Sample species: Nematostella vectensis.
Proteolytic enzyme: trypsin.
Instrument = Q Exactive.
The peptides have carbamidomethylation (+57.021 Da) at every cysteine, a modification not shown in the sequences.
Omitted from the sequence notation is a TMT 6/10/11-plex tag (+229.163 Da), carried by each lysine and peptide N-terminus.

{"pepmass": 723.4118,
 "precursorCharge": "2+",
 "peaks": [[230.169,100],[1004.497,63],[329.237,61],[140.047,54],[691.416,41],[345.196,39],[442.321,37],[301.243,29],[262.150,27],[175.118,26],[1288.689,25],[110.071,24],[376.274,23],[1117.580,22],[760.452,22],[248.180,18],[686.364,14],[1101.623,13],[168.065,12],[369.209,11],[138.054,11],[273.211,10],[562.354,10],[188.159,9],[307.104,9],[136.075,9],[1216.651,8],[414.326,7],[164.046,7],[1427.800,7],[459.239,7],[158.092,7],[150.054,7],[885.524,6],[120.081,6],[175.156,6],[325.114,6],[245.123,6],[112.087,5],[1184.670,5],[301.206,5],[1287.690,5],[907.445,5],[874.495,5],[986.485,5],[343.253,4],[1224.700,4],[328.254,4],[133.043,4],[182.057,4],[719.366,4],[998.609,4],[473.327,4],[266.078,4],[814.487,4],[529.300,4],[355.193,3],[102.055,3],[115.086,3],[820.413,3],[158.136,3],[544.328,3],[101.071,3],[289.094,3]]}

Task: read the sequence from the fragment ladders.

With a charge of 2+, the precursor at m/z 723.4118 amounts to 1444.809 Da as a neutral molecule.

Take water plus a proton (19.018) as the start and read the y series from the C-terminus:
y1 376.274: +357.256 = K(+229.16)
y2 562.354: +186.080 = W
y4 760.452: +198.098 = a gap that could be P + T
y5 874.495: +114.043 = N
y7 1101.623: +227.128 = a gap that could be A + R, or L/I + N, or Q + V
MH+ exceeds the last y ion by 344.19, corresponding to a mass that would fit D, after taking off the terminal +229.16

Here is the b series, read from the N-terminus and starting from a proton (1.007):
b1 345.196: +344.189 = a mass that would fit D, after taking off the terminal +229.16
b2 459.239: +114.043 = N
b4 686.364: +227.125 = a gap that could be A + R, or L/I + N, or Q + V

b 459.239 plus y 874.495 differs from the neutral mass plus two protons by 113.09 = L/I

Reading, N- to C-terminus: [344.189]NLN[198.098]WK (unresolved stretches are given as masses). L stands for leucine or isoleucine, which have the same mass.

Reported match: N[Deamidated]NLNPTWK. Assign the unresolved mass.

344.189: [TMT6plex]-N[Deamidated], 344.190 by calculation
198.098: PT, 198.100 by calculation
Calculated mass 1444.808 Da; observed 1444.809 Da.

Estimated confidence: high
Peaks accounted for:
230.169 intact tag
345.196 b1
376.274 y1
459.239 b2
544.328 a3
562.354 y2
686.364 b4
760.452 y4
874.495 y5
1101.623 y7